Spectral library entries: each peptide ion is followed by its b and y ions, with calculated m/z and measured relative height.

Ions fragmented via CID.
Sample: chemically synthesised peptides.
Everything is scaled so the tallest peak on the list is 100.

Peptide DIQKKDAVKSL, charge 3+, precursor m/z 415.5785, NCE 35
132.102[8] <y1>
219.134[18] <y2>
229.118[26] <b2>
307.187[15] <b5 2+>
316.684[5] <y6 2+>
347.229[21] <y3>
357.177[15] <b3>
364.701[90] <b6 2+>
380.732[28] <y7 2+>
400.219[62] <b7 2+>
444.779[36] <y8 2+>
446.297[21] <y4>
449.753[5] <b8 2+>
485.272[8] <b4>
508.809[100] <y9 2+>
513.801[77] <b9 2+>
517.334[46] <y5>
557.317[23] <b10 2+>
565.351[10] <y10 2+>
613.367[10] <b5>
632.361[18] <y6>
760.456[3] <y7>
898.499[8] <b8>

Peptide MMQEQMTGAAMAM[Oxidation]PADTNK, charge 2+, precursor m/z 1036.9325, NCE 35
362.203[4] <y3>
477.230[6] <y4>
520.189[3] <b4>
548.267[2] <y5>
645.320[100] <y6>
648.248[5] <b5>
779.288[8] <b6>
792.356[28] <y7>
841.863[2] <y16 2+>
863.393[27] <y8>
880.336[8] <b7>
905.892[7] <y17 2+>
937.358[6] <b8>
994.433[36] <y9>
1008.395[18] <b9>
1065.470[32] <y10>
1079.432[17] <b10>
1136.507[12] <y11>
1193.529[35] <y12>
1210.472[14] <b11>
1281.509[21] <b12>
1294.577[28] <y13>
1425.617[16] <y14>
1428.545[86] <b13>
1553.676[7] <y15>
1596.635[7] <b15>
1682.718[5] <y16>
1711.662[5] <b16>
1812.709[2] <b17>
1926.752[2] <b18>

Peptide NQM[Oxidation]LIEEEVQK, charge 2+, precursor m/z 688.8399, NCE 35
243.109[12] <b2>
275.171[6] <y2>
374.240[11] <y3>
390.144[20] <b3>
503.282[51] <y4>
567.789[4] <y9 2+>
616.312[39] <b5>
632.325[45] <y5>
745.355[12] <b6>
761.368[100] <y6>
874.398[74] <b7>
987.536[45] <y8>
1003.440[9] <b8>
1102.509[13] <b9>
1134.571[51] <y9>
1230.567[12] <b10>